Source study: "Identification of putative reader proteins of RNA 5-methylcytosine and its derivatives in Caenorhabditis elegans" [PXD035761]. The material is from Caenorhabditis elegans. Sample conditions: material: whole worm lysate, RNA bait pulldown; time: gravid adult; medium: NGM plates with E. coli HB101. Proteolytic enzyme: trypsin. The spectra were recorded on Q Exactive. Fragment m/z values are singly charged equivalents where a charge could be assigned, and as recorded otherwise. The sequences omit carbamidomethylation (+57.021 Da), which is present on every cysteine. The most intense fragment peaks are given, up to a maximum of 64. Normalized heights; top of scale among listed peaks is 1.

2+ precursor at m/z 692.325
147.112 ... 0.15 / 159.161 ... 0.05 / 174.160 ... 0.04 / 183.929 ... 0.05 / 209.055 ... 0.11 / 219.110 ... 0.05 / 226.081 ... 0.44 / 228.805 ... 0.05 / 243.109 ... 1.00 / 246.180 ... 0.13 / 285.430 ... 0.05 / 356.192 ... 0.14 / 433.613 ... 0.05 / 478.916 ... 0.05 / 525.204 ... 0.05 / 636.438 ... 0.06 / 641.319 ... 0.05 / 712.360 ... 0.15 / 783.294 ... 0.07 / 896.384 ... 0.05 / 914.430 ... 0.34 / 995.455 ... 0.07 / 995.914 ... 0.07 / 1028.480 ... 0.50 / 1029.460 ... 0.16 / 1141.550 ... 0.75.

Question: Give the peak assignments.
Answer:
ion	m/z
y1 +K	147.112
y2 +V	246.180
y5 +HEE	641.319
y6 +A	712.360
y8 +SD	914.430
y10 +LN	1141.550
b2 +NQ	243.109
b3 +L	356.192
b2-NH3	226.081

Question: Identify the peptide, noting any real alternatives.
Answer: NQLNSDAHEEVK (prob. 99%)

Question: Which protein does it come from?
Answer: AMPK1_CBM domain-containing protein (CELE_F46H5.7, H2L049), residues 286 to 297.

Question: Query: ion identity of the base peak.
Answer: Peak at m/z 243.109, assigned b2: the first 2 residues (NQ), charge 1+.

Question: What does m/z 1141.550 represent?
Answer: m/z 1141.550 is identified as y10, representing the last 10 residues (LNSDAHEEVK), charge 1+.